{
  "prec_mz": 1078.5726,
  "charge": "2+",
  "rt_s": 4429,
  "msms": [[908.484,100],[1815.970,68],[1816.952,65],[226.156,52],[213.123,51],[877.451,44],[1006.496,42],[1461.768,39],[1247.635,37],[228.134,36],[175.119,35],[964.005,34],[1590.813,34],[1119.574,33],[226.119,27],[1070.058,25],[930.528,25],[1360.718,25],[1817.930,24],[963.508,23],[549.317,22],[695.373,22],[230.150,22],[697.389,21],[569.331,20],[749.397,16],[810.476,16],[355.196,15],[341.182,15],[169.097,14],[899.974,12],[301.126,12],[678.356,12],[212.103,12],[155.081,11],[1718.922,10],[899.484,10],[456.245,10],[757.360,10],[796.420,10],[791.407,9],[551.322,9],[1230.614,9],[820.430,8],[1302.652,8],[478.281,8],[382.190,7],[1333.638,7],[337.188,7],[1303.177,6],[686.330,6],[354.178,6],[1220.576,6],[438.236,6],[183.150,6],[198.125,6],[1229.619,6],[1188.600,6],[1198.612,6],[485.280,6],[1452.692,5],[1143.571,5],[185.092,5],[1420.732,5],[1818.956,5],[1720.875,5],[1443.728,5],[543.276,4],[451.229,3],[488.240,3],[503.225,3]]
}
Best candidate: (ac)-AVQPKETLQLEGAAEAGFVR
Probability correct: 99%
Modified residues: acetylation on the N-terminus
Elemental formula: C95H154N26O31
Precursor error: +1.5 ppm
Bond coverage: 16 of 19
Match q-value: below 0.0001
Species: Mus musculus
Peaks accounted for: 175.119 [y1] | 198.125 [internal QP-CO] | 213.123 [b2] | 226.119 [internal QP] | 226.156 [internal PK] | 228.134 [internal VQ] | 337.188 [internal PKE-H2O] | 341.182 [b3] | 355.196 [internal PKE] | 438.236 [b4] | 456.245 [internal PKET] | 478.281 [y4] | 549.317 [y5] | 569.331 [internal PKETL] | 678.356 [y6] | 695.373 [b6] | 697.389 [internal PKETLQ] | 749.397 [y7] | 796.420 [b7] | 820.430 [y8] | 877.451 [y9] | 899.484 [y17-H2O++] | 899.974 [y17-NH3++] | 908.484 [y17++] | 963.508 [y18-H2O++] | 964.005 [y18-NH3++] | 1006.496 [y10] | 1070.058 [parent-NH3++] | 1119.574 [y11] | 1229.619 [y12-H2O] | 1230.614 [y12-NH3] | 1247.635 [y12] | 1360.718 [y13] | 1461.768 [y14] | 1590.813 [y15] | 1718.922 [y16] | 1815.970 [y17]

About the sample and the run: The sample was prepared from Mus musculus. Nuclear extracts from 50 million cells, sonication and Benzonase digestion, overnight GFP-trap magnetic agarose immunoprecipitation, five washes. Experimental condition: material: nuclear extract; extract: GFP-trap immunoprecipitate. The enzyme used for digestion was trypsin. Measured on Q Exactive HF-X (HCD).